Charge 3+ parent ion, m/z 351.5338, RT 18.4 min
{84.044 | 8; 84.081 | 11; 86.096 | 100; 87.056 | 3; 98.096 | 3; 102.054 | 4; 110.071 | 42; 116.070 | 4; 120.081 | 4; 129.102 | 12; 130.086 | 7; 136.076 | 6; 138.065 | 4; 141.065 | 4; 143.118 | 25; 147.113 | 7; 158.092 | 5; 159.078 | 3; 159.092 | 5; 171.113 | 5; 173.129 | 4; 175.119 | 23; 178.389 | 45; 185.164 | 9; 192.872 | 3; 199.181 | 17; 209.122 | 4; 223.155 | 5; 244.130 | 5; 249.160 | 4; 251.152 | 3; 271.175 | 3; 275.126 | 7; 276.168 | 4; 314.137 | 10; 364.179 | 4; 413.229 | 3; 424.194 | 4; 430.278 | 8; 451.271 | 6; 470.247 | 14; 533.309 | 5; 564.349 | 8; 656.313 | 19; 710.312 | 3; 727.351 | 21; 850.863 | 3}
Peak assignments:
y1: 175.119
y2: 276.168
y3: 413.229
y4: 470.247
y6: 656.313
y7: 727.351
y7^2: 364.179
y1-NH3: 158.092
a2: 199.181
int. VA-CO: 143.118
int. VA: 171.113
immonium E-H2O: 84.044
immonium L/I: 86.096
immonium E: 102.054
immonium H: 110.071
Best match: LLVAGEGHTR - 0.99
Mods: none
Calculated mass: 1051.5774 Da
Error: +2.0 ppm
Share of listed intensity explained: 58%
Species: Homo sapiens
Neutral mass: 1051.580 Da
Stretches of unproven order: L1-V3, G5-E6

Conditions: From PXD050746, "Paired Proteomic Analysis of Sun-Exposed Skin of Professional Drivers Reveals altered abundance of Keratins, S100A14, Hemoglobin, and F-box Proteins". Taxon: Homo sapiens. The digest was prepared with trypsin. Instrument used: Orbitrap Fusion Lumos. Fragmentation used: HCD.